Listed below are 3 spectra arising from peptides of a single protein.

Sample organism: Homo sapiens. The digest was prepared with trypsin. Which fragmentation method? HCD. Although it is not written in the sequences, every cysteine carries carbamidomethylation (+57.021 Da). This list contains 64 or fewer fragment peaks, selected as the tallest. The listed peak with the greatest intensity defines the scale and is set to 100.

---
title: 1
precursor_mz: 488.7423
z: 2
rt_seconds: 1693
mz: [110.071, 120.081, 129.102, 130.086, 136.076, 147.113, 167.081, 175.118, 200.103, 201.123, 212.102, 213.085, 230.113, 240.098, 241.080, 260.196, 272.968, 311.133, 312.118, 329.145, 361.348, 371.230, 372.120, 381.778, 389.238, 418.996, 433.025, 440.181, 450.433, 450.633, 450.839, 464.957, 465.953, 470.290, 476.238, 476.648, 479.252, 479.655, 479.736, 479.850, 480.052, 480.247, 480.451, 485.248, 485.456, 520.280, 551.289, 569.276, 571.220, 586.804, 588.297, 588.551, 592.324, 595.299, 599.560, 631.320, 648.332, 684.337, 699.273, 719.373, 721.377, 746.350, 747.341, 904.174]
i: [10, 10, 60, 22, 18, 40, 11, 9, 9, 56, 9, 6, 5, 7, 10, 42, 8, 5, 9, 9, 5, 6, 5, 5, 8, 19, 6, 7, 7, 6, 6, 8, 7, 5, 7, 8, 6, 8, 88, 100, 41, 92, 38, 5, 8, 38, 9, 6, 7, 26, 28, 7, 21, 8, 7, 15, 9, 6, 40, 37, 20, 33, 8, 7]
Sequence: QEAQMELK
How sure: 0.99
Ion assignments:
ion	m/z
y1-H2O	129.102
y1-NH3	130.086
y1	147.113
a2	230.113
b2-H2O	240.098
b2-NH3	241.080
y2	260.196
b3-H2O	311.133
b3-NH3	312.118
b3	329.145
y3-H2O	371.230
y3	389.238
b4-NH3	440.181
prec-H2O^2	479.736
y4	520.280
b5-NH3	571.220
y5	648.332
b6-H2O	699.273
y6	719.373

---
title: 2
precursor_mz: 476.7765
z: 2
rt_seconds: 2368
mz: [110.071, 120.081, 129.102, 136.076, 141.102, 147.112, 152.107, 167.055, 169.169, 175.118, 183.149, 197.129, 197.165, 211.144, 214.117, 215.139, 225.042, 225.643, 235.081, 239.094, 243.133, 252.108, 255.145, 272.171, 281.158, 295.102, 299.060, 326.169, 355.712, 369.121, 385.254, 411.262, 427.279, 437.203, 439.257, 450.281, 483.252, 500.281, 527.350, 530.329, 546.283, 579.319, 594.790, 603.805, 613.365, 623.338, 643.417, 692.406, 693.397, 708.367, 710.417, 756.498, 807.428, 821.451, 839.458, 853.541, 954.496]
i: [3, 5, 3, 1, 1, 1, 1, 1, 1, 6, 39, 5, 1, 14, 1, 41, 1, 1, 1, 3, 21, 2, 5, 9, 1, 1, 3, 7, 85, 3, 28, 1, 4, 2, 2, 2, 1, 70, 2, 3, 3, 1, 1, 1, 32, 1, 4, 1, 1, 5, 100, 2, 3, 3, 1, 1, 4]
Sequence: LEPIDLPR
How sure: 0.99
Ion assignments:
ion	m/z
y1	175.118
int(PI-CO)	183.149
int(PI)	211.144
a2	215.139
b2	243.133
y2-NH3	255.145
y2	272.171
int(PID)	326.169
y6^2	355.712
y3	385.254
int(PIDL)	439.257
y4-NH3	483.252
y4	500.281
y5	613.365
y6-H2O	692.406
y6-NH3	693.397
y6	710.417
y7-H2O	821.451
y7	839.458

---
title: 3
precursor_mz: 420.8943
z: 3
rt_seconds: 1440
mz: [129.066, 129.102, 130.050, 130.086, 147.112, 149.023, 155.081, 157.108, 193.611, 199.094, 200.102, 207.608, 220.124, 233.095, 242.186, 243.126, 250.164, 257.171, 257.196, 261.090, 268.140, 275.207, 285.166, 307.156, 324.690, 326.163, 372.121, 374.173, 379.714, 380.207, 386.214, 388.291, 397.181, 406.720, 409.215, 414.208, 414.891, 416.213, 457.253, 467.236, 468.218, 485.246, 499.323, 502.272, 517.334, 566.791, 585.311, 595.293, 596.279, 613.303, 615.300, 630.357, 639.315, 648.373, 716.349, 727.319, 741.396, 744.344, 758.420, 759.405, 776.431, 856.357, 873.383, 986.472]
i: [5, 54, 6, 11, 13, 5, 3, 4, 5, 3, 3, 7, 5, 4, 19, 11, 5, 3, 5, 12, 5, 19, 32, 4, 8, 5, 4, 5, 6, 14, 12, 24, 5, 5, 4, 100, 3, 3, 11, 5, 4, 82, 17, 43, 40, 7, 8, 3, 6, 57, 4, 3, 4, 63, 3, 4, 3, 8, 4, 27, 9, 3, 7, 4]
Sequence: RQEAQMELKK
How sure: 0.99
Ion assignments:
ion	m/z
y1-H2O	129.102
y1-NH3	130.086
y1	147.112
b3-NH3^2	199.094
int(AQ)	200.102
b3^2	207.608
int(ME-CO)	233.095
int(LK)	242.186
b4^2	243.126
y4-H2O^2	250.164
a2	257.171
y2-H2O	257.196
int(ME)	261.090
b2-NH3	268.140
y2	275.207
b2	285.166
b5^2	307.156
y5^2	324.690
int(MEL)	374.173
y6-H2O^2	379.714
y6-NH3^2	380.207
a3	386.214
y3	388.291
b3-NH3	397.181
b3	414.208
prec-H2O^3	414.891
a4	457.253
b4-H2O	467.236
b4-NH3	468.218
b4	485.246
y4-H2O	499.323
int(MELK)	502.272
y4	517.334
a5	585.311
b5-H2O	595.293
b5-NH3	596.279
b5	613.303
y5-H2O	630.357
y5	648.373
a6	716.349
b6-NH3	727.319
b6	744.344
y6-H2O	758.420
y6-NH3	759.405
y6	776.431
b7-NH3	856.357
b7	873.383
b8	986.472

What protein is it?
Factor associated with metabolism and energy (CCDC198, Q9NVL8).

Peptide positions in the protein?
LEPIDLPR (104-111), RQEAQMELKK (163-172), QEAQMELK (164-171).

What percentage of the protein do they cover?
That is 18 of 296 residues, so 6%.